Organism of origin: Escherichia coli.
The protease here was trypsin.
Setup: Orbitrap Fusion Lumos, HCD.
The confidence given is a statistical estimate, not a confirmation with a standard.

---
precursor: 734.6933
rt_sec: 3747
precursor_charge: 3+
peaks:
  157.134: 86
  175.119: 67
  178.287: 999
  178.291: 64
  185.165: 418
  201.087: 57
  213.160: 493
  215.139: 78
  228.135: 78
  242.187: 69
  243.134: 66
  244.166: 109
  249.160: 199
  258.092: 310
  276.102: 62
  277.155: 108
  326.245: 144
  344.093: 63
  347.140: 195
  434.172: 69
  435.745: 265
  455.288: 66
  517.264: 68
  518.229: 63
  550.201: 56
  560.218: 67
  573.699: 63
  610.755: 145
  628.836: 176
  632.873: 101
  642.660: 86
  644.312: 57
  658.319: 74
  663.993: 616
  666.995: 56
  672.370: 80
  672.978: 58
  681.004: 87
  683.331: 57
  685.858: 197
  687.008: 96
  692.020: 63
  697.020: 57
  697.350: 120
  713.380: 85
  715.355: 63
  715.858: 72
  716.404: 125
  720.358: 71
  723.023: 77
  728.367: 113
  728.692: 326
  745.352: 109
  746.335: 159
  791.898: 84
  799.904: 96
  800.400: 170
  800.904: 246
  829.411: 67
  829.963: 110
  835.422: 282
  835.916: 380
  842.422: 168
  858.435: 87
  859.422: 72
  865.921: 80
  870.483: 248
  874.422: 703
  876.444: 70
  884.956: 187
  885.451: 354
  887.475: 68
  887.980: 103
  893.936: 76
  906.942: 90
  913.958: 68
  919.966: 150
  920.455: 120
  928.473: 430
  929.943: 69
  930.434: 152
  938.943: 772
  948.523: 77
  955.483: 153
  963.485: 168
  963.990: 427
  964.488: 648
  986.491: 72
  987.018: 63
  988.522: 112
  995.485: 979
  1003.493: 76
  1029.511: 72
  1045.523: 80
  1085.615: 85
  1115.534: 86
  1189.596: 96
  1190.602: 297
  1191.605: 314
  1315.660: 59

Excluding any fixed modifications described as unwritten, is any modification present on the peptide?
No, nothing to report.

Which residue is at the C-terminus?
Lysine, written K.

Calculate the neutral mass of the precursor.
First m/z − 1.00728, then × 3: 2201.058 Da.

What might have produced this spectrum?
GSMASVAFHLNTQLNNGESPK 0.99

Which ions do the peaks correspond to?
244.166	y2 +PK
517.264	y5 +GES
745.352	y7 +NN
858.435	y8 +L
986.491	y9 +Q
799.904	y14(2+)
835.422	y15(2+) +A
884.956	y16(2+) +V
928.473	y17(2+) +S
963.990	y18(2+) +A
1029.511	y19(2+) +M
276.102	b3 +GSM
347.140	b4 +A
434.172	b5 +S
1115.534	b11
876.444	y16-NH3(2+)
919.966	y17-NH3(2+)
955.483	y18-NH3(2+)
258.092	b3-H2O
720.358	b14-H2O(2+)
728.692	p-H2O(3+)
800.400	y14(2+) M+1
800.904	y14(2+) M+2
835.916	y15(2+) M+1
885.451	y16(2+) M+1
964.488	y18(2+) M+1

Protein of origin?
ADP-L-glycero-D-manno-heptose-6-epimerase (hldD, P67911), residues 179 to 199.